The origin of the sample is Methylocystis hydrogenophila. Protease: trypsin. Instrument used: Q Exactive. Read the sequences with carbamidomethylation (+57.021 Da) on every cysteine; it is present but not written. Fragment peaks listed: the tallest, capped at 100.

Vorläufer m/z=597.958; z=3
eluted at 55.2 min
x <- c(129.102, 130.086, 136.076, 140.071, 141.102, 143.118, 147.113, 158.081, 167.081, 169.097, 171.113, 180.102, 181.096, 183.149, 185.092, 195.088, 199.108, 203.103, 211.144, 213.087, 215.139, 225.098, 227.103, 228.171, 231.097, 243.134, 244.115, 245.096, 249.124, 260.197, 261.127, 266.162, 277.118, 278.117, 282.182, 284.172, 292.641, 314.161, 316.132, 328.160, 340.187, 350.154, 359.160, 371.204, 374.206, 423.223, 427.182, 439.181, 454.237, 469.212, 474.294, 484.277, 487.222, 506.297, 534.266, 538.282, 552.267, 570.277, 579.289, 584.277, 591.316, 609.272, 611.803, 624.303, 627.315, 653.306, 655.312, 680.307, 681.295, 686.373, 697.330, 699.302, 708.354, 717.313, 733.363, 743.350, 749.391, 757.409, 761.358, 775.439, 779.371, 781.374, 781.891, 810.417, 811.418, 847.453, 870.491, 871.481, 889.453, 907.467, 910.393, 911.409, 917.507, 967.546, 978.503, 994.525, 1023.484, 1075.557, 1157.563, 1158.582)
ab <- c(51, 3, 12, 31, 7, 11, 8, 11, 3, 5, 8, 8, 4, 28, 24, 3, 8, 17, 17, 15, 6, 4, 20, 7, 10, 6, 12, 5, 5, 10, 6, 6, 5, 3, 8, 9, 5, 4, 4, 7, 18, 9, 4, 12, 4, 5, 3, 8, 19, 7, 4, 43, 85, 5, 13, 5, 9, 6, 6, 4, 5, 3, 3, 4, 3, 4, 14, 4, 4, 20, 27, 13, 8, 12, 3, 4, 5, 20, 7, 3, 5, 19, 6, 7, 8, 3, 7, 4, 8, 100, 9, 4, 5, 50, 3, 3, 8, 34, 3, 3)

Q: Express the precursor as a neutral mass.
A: 1790.852 Da, which is the difference m/z − 1.00728 multiplied by 3.

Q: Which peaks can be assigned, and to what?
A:
y1-H2O: 129.10
y1-NH3: 130.09
Y immonium: 136.08
y1: 147.11
a2: 203.10
b2-H2O: 213.09
b2: 231.10
y2-H2O: 266.16
int API: 282.18
y2: 284.17
int M(ox)PA: 316.13
int PEL: 340.19
y3: 371.20
int PIY: 374.21
b4-H2O: 439.18
y7^2: 454.24
int PELM(ox): 487.22
y4: 534.27
y9^2: 538.28
b5-H2O: 552.27
b5: 570.28
int PELM(ox)P: 584.28
y10^2: 611.80
int PIYYS: 624.30
int PELM(ox)PA: 655.31
y5-NH3: 680.31
y5: 697.33
b6-H2O: 699.30
b6: 717.31
int PIYYSH: 761.36
y6: 810.42
y6 M+1: 811.42
y7-H2O: 889.45
y7: 907.47
y8: 978.50
y9: 1075.56

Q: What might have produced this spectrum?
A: ETPELM(ox)PAPIYYSHK
Confidence in the match: 99%
Alternatives: none
Likely interfering peptide: KVPLAPDVDLK [z=2] - b2 228.17, y2 260.20, y4 474.29, y6 686.37, y7 757.41, y8 870.49, y9 967.55